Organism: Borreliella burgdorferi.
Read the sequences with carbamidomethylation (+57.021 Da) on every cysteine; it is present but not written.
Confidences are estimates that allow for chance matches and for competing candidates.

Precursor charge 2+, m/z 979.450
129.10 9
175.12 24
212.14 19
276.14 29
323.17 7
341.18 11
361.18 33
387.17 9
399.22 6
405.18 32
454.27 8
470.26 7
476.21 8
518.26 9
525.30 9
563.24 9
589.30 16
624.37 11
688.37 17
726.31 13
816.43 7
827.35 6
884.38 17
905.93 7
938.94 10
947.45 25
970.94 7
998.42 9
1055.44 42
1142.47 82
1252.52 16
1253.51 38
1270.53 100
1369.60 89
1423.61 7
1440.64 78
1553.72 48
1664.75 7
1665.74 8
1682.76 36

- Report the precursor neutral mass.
  Using (m/z − 1.00728) × 2, the mass is 1956.885 Da.

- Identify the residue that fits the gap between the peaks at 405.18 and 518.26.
  It works out to 113.08, which fits leucine or isoleucine (L/I) (residue mass 113.08).

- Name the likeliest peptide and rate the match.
  #1 M(ox)KELAVQSGNGTYSDADR (99%)

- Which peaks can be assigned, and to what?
  y1 at 175.12, b2-CH4SO at 212.14, b2 at 276.14, b3-CH4SO at 341.18, y3 at 361.18, b3-H2O at 387.17, b3 at 405.18, b4-CH4SO at 454.27, y4 at 476.21, b4 at 518.26, b5-CH4SO at 525.30, y5 at 563.24, b5 at 589.30, b6-CH4SO at 624.37, b6 at 688.37, y6 at 726.31, b7 at 816.43, y7 at 827.35, y8 at 884.38, y17++ at 905.93, p-CH4SO++ at 947.45, p-NH3++ at 970.94, y9 at 998.42, y10 at 1055.44, y11 at 1142.47, y12-H2O at 1252.52, y12-NH3 at 1253.51, y12 at 1270.53, y13 at 1369.60, y14-NH3 at 1423.61, y14 at 1440.64, y15 at 1553.72, y16-H2O at 1664.75, y16-NH3 at 1665.74, y16 at 1682.76